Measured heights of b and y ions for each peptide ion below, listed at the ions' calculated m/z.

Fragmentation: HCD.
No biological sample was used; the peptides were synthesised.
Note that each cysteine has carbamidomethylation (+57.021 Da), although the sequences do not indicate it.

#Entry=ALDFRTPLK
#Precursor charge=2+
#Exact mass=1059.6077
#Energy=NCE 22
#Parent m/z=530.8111
mass/charge	Height	assignment
381.237	1.000	y6++
914.509	0.729	b8
876.494	0.634	y7
147.113	0.570	y1
438.751	0.407	y7++
185.128	0.369	b2
495.293	0.322	y8++
300.155	0.202	b3
761.467	0.197	y6
704.373	0.154	b6
357.250	0.135	y3
614.398	0.077	y5
401.216	0.076	b7++
603.325	0.073	b5
457.758	0.070	b8++
458.297	0.058	y4
352.690	0.021	b6++
260.197	0.019	y2
801.425	0.016	b7

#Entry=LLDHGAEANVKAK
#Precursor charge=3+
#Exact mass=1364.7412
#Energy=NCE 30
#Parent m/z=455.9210
mass/charge	Height	assignment
570.294	1.000	y11++
626.836	0.764	y12++
512.780	0.583	y10++
147.113	0.532	y1
218.150	0.319	y2
736.362	0.303	b7
346.245	0.296	y3
559.356	0.295	y5
445.313	0.271	y4
315.700	0.214	y6++
227.175	0.212	b2
887.495	0.202	y9
607.320	0.196	b6
630.393	0.186	y6
807.400	0.152	b8
280.182	0.120	y5++
921.442	0.120	b9
368.685	0.119	b7++
830.473	0.102	y8
240.134	0.101	b4++
461.225	0.099	b9++
610.325	0.091	b12++
223.160	0.090	y4++

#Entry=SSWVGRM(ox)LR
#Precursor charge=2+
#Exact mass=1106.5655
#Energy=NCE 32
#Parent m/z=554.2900
mass/charge	Height	assignment
175.119	1.000	y1
361.151	0.540	b3
175.071	0.224	b2
933.461	0.187	b8
288.203	0.175	y2
673.342	0.144	b6
467.258	0.131	y7++
460.219	0.118	b4
510.774	0.087	y8++
820.377	0.076	b7
374.218	0.067	y6++
648.361	0.061	y5
324.684	0.028	y5++
747.429	0.028	y6
517.241	0.023	b5
296.173	0.023	y4++

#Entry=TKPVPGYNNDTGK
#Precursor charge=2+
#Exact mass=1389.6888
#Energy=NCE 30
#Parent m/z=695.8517
mass/charge	Height	assignment
965.432	1.000	y9
1161.553	0.547	y11
483.220	0.520	y9++
230.150	0.221	b2
581.280	0.085	y11++
868.380	0.051	y8
305.182	0.043	y3
1064.501	0.042	y10
648.295	0.041	y6
426.271	0.041	b4
645.328	0.036	y12++
204.134	0.020	y2
811.358	0.019	y7
532.754	0.019	y10++
1086.521	0.015	b10
534.252	0.013	y5
327.203	0.011	b3
147.113	0.008	y1

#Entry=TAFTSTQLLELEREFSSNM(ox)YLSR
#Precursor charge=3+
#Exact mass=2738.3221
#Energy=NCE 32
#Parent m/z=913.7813
mass/charge	Height	assignment
173.092	1.000	b2
320.160	0.413	b3
945.457	0.305	y15++
1001.999	0.277	y16++
970.984	0.266	b17++
1210.592	0.259	y20++
1116.552	0.191	y18++
888.915	0.166	y14++
175.119	0.146	y1
1066.028	0.142	y17++
703.330	0.125	y11++
421.208	0.124	b4
824.393	0.120	y13++
973.441	0.097	y8
886.409	0.096	y7
1284.126	0.088	y21++
767.851	0.073	y12++
262.151	0.069	y2
1120.509	0.061	y9
538.298	0.059	y4
375.235	0.055	y3